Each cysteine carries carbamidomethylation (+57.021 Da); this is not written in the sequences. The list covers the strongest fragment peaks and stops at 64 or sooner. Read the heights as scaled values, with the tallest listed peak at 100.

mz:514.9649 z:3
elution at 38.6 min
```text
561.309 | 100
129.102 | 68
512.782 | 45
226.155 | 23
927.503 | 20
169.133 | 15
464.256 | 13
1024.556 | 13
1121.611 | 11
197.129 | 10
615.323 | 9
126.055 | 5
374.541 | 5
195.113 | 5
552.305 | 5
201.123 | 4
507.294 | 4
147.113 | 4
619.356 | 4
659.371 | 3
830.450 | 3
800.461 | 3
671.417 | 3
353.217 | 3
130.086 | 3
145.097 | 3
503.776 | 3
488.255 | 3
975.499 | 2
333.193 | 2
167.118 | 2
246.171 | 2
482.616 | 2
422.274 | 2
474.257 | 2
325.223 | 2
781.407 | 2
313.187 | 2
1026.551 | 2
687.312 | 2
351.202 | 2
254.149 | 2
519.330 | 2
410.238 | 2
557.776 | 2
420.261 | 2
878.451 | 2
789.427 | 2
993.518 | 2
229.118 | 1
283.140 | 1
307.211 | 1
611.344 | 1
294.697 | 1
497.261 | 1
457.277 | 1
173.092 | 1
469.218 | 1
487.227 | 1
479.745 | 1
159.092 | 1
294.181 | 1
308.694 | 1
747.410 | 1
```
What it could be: {"PKPVPPPSKPNAWK": "secure, 99%"}
Precursor error: +0.7 ppm; Intensity explained: 85%; Cleavages seen: 10 of 13; Organism: Homo sapiens
Annotated peaks:
* 147.113 = y1
* 333.193 = y2
* 615.323 = y5
* 830.450 = y7
* 927.503 = y8
* 464.256 = y8^2+
* 1024.556 = y9
* 512.782 = y9^2+
* 1121.611 = y10
* 561.309 = y10^2+
* 659.371 = y12^2+
* 482.616 = y13^3+
* 226.155 = b2
* 422.274 = b4
* 519.330 = b5
* 308.694 = b6^2+
* 800.461 = b8
* 129.102 = y1-18
* 130.086 = y1-17
* 503.776 = y9-18^2+
* 552.305 = y10-18^2+
* 167.118 = PP-28 internal
* 169.133 = PV-28 internal
* 195.113 = PP internal
* 197.129 = PV internal
* 283.140 = PNA internal
* 294.181 = PVP internal
* 313.187 = PSK internal
* 325.223 = KPV internal
* 410.238 = PPSK internal
* 469.218 = PNAW internal
* 507.294 = PPPSK internal
* 159.092 = W immonium

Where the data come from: Sample source (organism): Homo sapiens. Ions fragmented via HCD.